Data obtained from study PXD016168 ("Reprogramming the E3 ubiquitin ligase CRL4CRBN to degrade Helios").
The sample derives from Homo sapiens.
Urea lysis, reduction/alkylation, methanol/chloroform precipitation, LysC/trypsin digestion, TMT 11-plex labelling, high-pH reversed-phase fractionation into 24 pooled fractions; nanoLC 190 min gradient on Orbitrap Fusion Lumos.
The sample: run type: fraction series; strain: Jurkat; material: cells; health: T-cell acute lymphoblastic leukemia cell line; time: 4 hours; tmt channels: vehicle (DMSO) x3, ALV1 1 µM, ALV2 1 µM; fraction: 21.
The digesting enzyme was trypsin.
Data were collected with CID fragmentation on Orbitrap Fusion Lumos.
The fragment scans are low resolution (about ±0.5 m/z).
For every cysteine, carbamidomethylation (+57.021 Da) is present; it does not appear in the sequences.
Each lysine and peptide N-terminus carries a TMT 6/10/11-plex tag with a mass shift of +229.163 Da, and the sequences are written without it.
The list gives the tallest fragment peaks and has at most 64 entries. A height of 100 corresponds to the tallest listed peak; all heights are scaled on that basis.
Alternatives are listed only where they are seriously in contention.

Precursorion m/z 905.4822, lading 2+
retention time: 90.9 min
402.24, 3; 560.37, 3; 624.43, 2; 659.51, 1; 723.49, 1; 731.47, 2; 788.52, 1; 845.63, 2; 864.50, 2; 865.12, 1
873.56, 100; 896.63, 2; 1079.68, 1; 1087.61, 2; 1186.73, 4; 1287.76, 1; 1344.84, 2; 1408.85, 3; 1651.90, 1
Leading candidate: GDSGGQGLWVTM(ox)K
Match probability: 90%
Other possibilities: -
Modifications: oxidation on M12; Molecular formula: C73[13C]8H130N18[15N]2O24S; Precursor error: +0.1 ppm; Cleavages seen: 6 of 12; Order taken from the database: G1-D2, S3-Q6, L8-W9, M12-K13
Labelled peaks: 402.24 [b2+], 624.43 [y3+], 723.49 [y4+], 731.47 [b6+], 788.52 [b7+], 873.56 [a8+], 1087.61 [b9+], 1186.73 [b10+], 1287.76 [b11+], 1408.85 [y11+]